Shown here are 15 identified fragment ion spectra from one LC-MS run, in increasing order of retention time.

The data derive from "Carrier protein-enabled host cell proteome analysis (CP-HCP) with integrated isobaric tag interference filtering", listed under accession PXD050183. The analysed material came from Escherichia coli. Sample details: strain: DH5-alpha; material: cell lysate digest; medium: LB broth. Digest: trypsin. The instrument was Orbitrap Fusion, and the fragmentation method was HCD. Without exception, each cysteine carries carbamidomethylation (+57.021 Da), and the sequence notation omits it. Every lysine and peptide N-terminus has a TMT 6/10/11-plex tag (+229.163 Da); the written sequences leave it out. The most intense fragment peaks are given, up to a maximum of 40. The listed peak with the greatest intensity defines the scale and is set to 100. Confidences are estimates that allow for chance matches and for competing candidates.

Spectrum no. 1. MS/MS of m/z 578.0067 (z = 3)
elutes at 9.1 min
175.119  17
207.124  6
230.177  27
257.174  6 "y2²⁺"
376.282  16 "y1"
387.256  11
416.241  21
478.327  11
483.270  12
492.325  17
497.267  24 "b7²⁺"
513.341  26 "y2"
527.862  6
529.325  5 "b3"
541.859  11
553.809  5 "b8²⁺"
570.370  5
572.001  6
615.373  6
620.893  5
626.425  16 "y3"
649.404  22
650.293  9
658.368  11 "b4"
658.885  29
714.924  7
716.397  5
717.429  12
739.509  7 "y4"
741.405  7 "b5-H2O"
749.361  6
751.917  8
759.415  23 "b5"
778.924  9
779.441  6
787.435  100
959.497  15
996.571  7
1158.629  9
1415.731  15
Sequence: VAEETPHLIHK (high)
Modified residues: only the fixed ones; Matched intensity: 26%; Residues whose order the peaks leave open: V1-E3, P6-H7

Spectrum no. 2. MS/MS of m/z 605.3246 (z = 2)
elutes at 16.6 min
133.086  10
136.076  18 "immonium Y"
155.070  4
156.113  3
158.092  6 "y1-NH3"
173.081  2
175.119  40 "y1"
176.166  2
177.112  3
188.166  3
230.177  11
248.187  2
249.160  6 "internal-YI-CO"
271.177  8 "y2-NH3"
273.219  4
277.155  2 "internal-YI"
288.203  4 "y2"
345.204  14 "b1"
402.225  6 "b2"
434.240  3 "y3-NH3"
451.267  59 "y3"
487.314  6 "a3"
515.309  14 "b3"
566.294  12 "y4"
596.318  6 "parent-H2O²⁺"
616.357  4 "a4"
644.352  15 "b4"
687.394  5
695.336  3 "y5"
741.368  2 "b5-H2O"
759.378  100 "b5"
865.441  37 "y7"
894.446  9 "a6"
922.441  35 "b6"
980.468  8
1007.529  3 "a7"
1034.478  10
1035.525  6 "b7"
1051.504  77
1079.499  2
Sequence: DGLEDYIR (very high)
Modified residues: only the fixed ones; Matched intensity: 74%; Residues whose order the peaks leave open: none

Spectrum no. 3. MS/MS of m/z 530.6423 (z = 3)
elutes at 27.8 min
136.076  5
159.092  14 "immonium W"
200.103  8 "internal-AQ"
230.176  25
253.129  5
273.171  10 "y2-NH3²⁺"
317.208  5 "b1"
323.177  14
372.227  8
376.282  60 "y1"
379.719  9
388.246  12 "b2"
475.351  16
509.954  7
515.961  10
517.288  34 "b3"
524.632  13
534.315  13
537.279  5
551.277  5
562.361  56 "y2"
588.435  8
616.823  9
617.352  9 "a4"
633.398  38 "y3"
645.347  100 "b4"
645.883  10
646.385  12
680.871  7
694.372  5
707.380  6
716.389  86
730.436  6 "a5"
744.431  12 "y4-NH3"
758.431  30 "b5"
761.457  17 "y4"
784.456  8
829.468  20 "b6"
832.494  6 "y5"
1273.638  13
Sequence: SAEQLAQAWK (very high)
Modified residues: only the fixed ones; Matched intensity: 60%; Residues whose order the peaks leave open: none

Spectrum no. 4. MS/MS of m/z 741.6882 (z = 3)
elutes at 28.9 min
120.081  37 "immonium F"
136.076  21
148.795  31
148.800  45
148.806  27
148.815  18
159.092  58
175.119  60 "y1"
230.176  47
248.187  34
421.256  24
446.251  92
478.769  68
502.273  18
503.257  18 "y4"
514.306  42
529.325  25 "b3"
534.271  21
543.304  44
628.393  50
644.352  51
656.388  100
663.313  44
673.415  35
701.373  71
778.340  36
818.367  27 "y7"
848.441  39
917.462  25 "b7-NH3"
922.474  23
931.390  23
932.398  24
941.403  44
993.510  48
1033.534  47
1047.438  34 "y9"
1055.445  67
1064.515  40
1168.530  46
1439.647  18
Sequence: EIGNGFSELNDAEDQAER (high)
Modified residues: only the fixed ones; Matched intensity: 14%; Residues whose order the peaks leave open: E1-G3, N4-L9, N10-D11, A12-D14, Q15-E17

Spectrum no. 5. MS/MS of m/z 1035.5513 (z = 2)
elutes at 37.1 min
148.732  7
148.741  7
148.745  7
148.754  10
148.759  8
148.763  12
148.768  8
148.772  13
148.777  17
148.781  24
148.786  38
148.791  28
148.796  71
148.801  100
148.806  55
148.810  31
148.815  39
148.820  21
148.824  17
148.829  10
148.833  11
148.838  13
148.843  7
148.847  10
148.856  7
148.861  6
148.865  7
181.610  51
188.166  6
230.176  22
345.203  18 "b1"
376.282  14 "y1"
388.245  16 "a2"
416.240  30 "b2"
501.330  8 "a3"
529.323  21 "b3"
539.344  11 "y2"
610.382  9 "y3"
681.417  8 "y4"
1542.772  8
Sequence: DALPTEEEQFAAYK (very high)
Modified residues: only the fixed ones; Matched intensity: 17%; Residues whose order the peaks leave open: P4-F10

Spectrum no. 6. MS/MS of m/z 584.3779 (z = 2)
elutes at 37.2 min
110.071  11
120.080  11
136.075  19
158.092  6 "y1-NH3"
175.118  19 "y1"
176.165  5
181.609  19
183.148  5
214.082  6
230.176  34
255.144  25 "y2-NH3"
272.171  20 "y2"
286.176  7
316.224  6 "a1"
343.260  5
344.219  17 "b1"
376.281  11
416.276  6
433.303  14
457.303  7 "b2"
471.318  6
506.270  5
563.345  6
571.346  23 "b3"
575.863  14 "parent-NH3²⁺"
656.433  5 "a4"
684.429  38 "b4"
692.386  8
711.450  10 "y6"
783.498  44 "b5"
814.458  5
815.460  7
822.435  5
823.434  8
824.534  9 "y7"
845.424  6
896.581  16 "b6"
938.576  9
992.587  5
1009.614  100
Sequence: NINLVIPR (very high)
Modified residues: only the fixed ones; Matched intensity: 44%; Residues whose order the peaks leave open: none

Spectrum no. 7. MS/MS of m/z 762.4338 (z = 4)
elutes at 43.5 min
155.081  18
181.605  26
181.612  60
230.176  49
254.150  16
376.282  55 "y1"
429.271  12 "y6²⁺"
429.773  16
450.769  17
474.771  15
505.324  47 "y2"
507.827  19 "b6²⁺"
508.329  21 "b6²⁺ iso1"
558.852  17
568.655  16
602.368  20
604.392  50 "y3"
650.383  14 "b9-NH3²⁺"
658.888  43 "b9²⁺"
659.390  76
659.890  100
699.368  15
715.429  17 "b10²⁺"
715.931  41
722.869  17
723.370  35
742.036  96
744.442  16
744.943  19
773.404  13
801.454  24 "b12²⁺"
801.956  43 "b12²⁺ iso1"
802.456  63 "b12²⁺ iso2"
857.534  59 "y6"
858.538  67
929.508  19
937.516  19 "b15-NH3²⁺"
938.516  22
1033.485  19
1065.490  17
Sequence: KIAAGDTSNLGDTSTLADPGVVEK (high)
Modified residues: only the fixed ones; Matched intensity: 37%; Residues whose order the peaks leave open: K1-D6, T7-N9, G11-D12, T13-D18, P19-V21

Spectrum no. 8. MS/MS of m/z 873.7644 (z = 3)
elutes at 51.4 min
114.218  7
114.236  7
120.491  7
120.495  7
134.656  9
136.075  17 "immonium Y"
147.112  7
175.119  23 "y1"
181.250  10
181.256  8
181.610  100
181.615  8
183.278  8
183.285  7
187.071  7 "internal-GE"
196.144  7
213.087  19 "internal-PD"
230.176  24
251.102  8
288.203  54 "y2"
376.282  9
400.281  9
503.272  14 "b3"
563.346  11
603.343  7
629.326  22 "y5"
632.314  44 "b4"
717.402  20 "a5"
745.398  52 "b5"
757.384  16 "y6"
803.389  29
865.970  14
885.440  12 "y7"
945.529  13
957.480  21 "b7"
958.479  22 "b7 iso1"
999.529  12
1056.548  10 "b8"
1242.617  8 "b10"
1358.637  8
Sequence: TGDEIPDVGEDYTLQQPEDIR (very high)
Modified residues: only the fixed ones; Matched intensity: 52%; Residues whose order the peaks leave open: T1-D3, P6-D7, G9-E10, D11-L14, P17-D19

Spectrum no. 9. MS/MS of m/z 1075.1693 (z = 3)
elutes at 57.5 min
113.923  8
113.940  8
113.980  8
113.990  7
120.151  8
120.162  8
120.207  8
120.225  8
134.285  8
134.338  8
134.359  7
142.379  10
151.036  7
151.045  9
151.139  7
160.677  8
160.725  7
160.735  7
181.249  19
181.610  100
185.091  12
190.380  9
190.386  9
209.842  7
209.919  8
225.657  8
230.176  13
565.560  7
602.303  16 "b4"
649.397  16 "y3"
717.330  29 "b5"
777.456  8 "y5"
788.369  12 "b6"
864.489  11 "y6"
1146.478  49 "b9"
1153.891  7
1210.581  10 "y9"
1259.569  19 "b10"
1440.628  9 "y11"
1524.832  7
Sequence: DGAEDAQDDLVPSIQDDGCESGACKI (high)
Modified residues: only the fixed ones; Matched intensity: 34%; Residues whose order the peaks leave open: D1-E4, Q7-D9, V11-Q15, G18-E20, G22-A23, C24-I26

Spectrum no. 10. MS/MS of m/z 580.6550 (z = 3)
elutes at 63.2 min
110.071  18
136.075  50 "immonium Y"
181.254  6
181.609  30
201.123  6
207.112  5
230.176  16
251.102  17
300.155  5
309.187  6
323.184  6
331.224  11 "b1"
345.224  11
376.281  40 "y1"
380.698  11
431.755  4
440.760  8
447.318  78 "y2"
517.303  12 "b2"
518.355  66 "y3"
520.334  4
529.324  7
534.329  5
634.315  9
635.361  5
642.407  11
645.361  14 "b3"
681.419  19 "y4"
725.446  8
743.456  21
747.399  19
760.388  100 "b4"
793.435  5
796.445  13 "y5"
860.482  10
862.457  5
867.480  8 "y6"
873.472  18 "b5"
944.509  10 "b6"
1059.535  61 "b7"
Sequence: TWQDLADYAAK (very high)
Modified residues: only the fixed ones; Matched intensity: 66%; Residues whose order the peaks leave open: none

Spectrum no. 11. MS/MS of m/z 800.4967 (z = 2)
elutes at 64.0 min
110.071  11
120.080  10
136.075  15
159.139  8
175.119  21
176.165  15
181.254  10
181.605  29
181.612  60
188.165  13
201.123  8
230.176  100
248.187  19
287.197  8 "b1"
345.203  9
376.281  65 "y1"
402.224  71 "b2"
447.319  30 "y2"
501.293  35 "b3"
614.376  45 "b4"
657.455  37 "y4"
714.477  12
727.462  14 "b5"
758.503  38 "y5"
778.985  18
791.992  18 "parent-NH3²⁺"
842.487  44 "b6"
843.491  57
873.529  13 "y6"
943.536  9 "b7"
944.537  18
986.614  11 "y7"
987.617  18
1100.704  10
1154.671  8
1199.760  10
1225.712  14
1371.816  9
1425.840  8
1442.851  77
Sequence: GDVILDTPLAK (very high)
Modified residues: only the fixed ones; Matched intensity: 43%; Residues whose order the peaks leave open: P8-L9

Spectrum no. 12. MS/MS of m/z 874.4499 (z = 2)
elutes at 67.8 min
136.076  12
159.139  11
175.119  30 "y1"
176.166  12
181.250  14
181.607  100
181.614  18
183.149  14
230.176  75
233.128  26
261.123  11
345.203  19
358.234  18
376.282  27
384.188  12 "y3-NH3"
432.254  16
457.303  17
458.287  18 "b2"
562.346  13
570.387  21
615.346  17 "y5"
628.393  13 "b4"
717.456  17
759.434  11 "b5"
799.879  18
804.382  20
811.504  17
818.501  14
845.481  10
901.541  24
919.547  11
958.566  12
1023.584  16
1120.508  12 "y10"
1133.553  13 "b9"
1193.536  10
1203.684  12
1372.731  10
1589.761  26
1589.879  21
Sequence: VEAVMAGMDITPER (high)
Modified residues: only the fixed ones; Matched intensity: 16%; Residues whose order the peaks leave open: V1-E2, A3-V4, A6-D9, I10-E13

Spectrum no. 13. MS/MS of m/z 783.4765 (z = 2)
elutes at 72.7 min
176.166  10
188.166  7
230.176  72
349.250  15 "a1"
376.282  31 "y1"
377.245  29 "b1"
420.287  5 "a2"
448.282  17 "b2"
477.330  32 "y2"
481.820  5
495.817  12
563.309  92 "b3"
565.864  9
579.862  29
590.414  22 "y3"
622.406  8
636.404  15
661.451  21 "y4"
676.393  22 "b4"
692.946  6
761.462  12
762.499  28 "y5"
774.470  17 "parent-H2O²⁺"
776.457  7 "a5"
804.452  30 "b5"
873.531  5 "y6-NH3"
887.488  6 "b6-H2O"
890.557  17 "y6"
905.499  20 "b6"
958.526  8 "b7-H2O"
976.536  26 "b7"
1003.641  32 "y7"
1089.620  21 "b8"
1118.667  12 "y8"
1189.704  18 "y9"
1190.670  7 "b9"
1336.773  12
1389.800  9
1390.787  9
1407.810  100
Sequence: FADLQTALTK (very high)
Modified residues: only the fixed ones; Matched intensity: 63%; Residues whose order the peaks leave open: none

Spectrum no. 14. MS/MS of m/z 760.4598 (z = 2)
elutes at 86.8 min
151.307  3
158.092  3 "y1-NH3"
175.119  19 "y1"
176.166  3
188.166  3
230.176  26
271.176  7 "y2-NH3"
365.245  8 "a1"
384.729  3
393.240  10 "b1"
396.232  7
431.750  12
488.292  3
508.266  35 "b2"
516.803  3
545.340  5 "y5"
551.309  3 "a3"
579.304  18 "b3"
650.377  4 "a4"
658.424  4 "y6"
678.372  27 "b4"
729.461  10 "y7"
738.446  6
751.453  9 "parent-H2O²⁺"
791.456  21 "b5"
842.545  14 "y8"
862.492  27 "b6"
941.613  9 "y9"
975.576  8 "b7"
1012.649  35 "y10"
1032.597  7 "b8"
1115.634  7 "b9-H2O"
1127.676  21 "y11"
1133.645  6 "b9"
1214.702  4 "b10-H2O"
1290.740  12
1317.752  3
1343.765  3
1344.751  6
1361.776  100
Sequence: YDAVIALGTVIR (very high)
Modified residues: only the fixed ones; Matched intensity: 62%; Residues whose order the peaks leave open: V10-I11

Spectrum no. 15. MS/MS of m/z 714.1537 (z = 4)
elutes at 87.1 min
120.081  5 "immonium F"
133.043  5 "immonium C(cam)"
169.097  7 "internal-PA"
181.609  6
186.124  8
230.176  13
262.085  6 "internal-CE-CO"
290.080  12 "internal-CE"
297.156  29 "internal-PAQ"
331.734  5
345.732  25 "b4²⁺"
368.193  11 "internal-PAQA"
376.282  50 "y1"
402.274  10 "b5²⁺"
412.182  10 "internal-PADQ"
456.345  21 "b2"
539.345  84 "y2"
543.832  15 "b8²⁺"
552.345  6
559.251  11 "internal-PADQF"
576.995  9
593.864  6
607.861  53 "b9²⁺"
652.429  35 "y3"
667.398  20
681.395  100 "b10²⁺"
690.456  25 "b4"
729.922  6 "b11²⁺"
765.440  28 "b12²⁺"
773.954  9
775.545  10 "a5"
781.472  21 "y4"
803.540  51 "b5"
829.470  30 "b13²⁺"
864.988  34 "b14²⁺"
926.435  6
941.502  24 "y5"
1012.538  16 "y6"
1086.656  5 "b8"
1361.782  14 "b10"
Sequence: LLPHIPADQFPAQALACELYK (very high)
Modified residues: only the fixed ones; Matched intensity: 89%; Residues whose order the peaks leave open: L1-L2, P3-H4, P6-D8